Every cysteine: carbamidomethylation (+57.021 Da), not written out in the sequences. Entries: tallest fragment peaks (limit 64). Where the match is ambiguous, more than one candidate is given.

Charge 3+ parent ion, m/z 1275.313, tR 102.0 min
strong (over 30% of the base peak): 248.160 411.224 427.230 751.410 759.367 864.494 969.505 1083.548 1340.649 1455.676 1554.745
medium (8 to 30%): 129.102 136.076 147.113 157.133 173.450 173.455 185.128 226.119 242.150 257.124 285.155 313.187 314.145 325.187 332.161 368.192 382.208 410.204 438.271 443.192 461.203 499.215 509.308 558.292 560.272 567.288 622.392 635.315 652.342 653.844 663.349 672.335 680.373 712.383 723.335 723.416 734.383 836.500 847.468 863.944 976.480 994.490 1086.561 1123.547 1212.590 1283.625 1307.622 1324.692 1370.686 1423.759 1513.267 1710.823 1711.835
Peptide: AIGANPQVLPFSEVYSALQQGVVDGAENPLSNFYTK
Est. probability: 99%
Chemical formula: C173H263N43O55
Monoisotopic mass: 3822.9105 Da
Explained intensity: 81%
Observed mass: 3822.917 Da
Fragment assignments: 864.494 -> b9 | 751.410 -> b8 | 969.505 -> y8 | 759.367 -> y6 | 1083.548 -> y9 | 1455.676 -> y13 | 1340.649 -> y12 | 1554.745 -> y14 | 411.224 -> y3 | 248.160 -> y2 | 427.230 -> b5 | 672.335 -> y5 | 558.292 -> y4 | 1212.590 -> y10 | 325.187 -> PQV internal | 734.383 -> b8-NH3 | 847.468 -> b9-NH3 | 242.150 -> b3 | 314.145 -> QQG internal | 1711.835 -> y16 isotope | 226.119 -> PQ internal | 1324.692 -> b13 | 438.271 -> PQVL internal | 1423.759 -> b14 | 285.155 -> QGV internal | 461.203 -> PFSE internal | 1710.823 -> y16 | 410.204 -> b5-NH3 | 652.342 -> b7 | 147.113 -> y1 | 136.076 -> imm(Y) | 257.124 -> QQ internal | 635.315 -> b7-NH3 | 723.335 -> PFSEVY internal | 560.272 -> PFSEV internal | 157.133 -> a2 | 1283.625 -> y11 | 313.187 -> b4 | 185.128 -> b2 | 723.416 -> a8 | 836.500 -> a9 | 332.161 -> PFS internal | 129.102 -> y1-H2O

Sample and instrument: Organisms in this study: Sulfurospirillum multivorans and Sulfurospirillum cavolei NBRC 109482. Conditions of this sample: material: cells; extract: crude extract, short SDS gel cleanup. Enzyme: trypsin. Tandem mass spectra were obtained on Orbitrap Fusion by means of HCD fragmentation.